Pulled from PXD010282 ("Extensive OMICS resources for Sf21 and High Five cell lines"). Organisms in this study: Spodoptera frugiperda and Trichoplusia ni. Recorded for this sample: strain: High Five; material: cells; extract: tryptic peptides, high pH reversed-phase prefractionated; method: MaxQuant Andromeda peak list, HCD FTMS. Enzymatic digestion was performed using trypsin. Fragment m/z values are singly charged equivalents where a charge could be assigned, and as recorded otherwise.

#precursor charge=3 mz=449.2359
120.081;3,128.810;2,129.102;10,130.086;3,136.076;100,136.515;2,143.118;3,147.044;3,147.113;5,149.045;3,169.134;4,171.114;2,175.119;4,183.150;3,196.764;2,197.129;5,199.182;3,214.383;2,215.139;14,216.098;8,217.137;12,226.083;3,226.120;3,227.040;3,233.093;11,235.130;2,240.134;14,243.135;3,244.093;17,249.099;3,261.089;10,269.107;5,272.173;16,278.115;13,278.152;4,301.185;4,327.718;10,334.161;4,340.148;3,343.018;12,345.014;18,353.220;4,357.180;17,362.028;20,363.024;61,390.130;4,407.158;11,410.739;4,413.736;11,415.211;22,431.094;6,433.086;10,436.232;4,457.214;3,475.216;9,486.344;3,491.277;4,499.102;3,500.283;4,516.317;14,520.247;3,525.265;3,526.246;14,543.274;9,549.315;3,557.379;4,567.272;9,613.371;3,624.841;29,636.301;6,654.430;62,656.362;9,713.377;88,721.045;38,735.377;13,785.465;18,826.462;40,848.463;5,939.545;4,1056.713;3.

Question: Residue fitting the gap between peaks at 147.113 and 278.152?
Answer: Delta = 131.039; match: methionine (M) (residue mass 131.040).

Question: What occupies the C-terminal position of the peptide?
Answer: Lysine, K.

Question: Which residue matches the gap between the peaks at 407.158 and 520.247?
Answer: The interval measures 113.089 and matches leucine or isoleucine (L/I), residue mass 113.084.

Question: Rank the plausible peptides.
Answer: {"YNELIGLQHMK": 0.99}

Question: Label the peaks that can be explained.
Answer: y1-H2O = 129.102; y1-NH3 = 130.086; Imm-Y = 136.076; y1 = 147.113; b2-NH3 = 261.089; b2 = 278.115; y2 = 278.152; int NEL = 357.180; b3-NH3 = 390.130; b3 = 407.158; y7²⁺ = 413.736; y3 = 415.211; int GLQH = 436.232; b4 = 520.247; y4-H2O = 525.265; y4-NH3 = 526.246; y4 = 543.274; y5 = 656.362; y6 = 713.377; y7 = 826.462; y8 = 939.545

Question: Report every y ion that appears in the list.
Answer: y1, y2, y3, y4, y5, y6, y7 and y8.

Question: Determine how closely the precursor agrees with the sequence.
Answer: From the calculated m/z, 449.2359, an error of -0.1 ppm follows.

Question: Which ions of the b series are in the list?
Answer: b2, b3 and b4.